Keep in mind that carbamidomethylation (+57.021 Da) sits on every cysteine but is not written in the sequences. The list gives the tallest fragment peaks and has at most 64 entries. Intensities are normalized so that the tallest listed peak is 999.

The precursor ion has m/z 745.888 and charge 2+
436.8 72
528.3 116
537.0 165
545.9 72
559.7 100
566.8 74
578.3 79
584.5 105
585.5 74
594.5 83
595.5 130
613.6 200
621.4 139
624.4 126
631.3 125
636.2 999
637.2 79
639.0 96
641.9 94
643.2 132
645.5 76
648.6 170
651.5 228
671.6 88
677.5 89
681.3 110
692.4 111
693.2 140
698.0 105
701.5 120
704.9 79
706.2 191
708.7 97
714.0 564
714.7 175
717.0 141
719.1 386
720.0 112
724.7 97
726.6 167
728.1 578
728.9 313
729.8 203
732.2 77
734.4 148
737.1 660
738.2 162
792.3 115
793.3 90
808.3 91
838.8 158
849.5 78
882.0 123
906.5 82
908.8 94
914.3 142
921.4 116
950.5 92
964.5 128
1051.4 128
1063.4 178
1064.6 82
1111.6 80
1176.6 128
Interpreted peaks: 693.2 [y6], 849.5 [y8], 964.5 [y9], 1063.4 [y10], 1176.6 [y11], 732.2 [y7-18], 624.4 [b5-18], 737.1 [precursor-18^2]
ID: KWIVDVGVENM(ox)GK
Conf.: 0.99
Formula: C66H107N17O20S
Calculated mass: 1489.7599 Da
Explained intensity: 15%
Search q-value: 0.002
Measured neutral mass: 1489.761 Da

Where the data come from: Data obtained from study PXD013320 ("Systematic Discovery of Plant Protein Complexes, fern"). Source organism: Ceratopteris richardii. The enzyme used for digestion was trypsin. The measurements were made on Orbitrap Fusion. Low-resolution MS/MS; allow 0.5 m/z on fragment masses.